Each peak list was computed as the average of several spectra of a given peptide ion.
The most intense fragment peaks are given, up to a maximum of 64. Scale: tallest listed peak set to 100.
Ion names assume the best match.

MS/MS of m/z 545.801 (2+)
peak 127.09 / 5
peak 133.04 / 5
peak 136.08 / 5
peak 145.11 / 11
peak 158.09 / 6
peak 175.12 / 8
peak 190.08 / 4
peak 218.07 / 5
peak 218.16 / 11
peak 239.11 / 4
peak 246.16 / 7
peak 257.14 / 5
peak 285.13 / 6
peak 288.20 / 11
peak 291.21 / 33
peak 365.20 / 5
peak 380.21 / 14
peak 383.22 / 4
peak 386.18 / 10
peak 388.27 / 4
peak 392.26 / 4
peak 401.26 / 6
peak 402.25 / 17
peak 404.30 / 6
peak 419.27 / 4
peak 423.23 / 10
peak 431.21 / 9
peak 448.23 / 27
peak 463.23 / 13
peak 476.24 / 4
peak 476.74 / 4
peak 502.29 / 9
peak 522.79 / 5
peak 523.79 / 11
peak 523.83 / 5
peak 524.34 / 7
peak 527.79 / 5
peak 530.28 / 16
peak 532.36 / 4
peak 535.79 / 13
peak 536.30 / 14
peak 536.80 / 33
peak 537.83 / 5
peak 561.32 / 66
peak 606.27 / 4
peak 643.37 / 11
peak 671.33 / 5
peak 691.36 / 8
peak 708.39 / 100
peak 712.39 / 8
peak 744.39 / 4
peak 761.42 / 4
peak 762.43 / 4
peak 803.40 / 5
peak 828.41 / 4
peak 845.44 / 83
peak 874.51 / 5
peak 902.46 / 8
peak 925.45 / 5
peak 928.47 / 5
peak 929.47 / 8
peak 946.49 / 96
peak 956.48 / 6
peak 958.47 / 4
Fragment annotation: 175.12 (y1); 288.20 (y2); 448.23 (y3); 561.32 (y4); 708.39 (y5); 845.44 (y6); 423.23 (y6(2+)); 246.16 (b1); 383.22 (b2); 530.28 (b3); 643.37 (b4); 803.40 (b5); 158.09 (y1-17); 431.21 (y3-17); 691.36 (y5-17); 828.41 (y6-17); 365.20 (b2-18); 218.16 (a1); 502.29 (a3); 536.80 (precursor-18(2+)); 257.14 (internal HF-28); 285.13 (internal HF); 133.04 (C(cam) immonium); 145.11 (whole tag)
Assignment: (itraq4)-THFLC(cam)LR
Chance of being right: 99%
Molecular formula: C46[13C]3H79N14[15N]O11S | Monoisotopic mass: 1089.5875 Da | Share of listed intensity explained: 55% | Bonds covered: 6 of 6

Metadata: The specimen is from Plasmodium falciparum. Fragmented by HCD.